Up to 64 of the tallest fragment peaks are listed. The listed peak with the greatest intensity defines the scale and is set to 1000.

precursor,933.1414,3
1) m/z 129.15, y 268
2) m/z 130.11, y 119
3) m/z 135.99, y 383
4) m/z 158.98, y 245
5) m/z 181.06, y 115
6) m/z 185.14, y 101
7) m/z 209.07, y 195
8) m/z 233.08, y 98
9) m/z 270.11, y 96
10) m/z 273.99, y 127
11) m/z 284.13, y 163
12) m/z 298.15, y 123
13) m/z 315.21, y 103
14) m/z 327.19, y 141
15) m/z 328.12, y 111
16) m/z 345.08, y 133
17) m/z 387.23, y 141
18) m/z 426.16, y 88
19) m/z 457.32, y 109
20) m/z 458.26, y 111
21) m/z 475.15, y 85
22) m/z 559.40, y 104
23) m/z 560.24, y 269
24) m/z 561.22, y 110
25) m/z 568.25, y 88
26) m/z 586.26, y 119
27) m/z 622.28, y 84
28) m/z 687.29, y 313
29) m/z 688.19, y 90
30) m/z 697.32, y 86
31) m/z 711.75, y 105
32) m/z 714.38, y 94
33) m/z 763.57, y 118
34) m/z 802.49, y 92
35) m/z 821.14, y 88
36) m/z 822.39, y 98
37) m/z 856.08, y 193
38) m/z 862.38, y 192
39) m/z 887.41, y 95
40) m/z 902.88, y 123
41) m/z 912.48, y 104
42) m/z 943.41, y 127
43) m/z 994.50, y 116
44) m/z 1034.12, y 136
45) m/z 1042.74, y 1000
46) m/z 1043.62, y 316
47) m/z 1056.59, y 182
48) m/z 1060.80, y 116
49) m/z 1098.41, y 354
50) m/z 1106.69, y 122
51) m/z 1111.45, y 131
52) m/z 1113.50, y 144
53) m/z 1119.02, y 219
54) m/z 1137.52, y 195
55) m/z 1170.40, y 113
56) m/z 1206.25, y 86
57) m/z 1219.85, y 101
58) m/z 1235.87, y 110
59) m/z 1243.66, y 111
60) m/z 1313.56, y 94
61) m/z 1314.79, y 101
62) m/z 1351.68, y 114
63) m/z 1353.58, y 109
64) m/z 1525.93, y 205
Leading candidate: SAIDAQQPYIANPDAWLKQPENISK
Confidence in the match: almost certain, 99%
Formula: C125H193N33O40; Theoretical neutral mass: 2796.4083 Da; Share of listed intensity explained: 43%; Order not shown by the fragments: S1-D4, A11-N12, P13-D14, A15-W16, K18-Q19, P20-K25
What each peak is: 1042.74 y(18)++; 135.99 immonium Y; 687.29 y(6)+; 129.15 y(1)-H2O+; 1525.93 y(13)+; 856.08 y(15)++; 862.38 b(16)-H2O++; 1056.59 y(9)+; 387.23 b(4)+; 943.41 y(8)+; 1106.69 y(19)++; 586.26 b(6)+; 763.57 y(13)++; 994.50 y(17)++; 458.26 b(5)+; 912.48 y(16)++; 1313.56 y(11)+; 714.38 b(7)+; 688.19 y(6)+ 13C; 568.25 b(6)-H2O+; 697.32 b(7)-NH3+; 1206.25 y(21)++

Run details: Proteolysis was carried out with trypsin. Mass spectrometer: Orbitrap Fusion. Fragmentation method: HCD. MS2 resolution: low (0.5 m/z tolerance).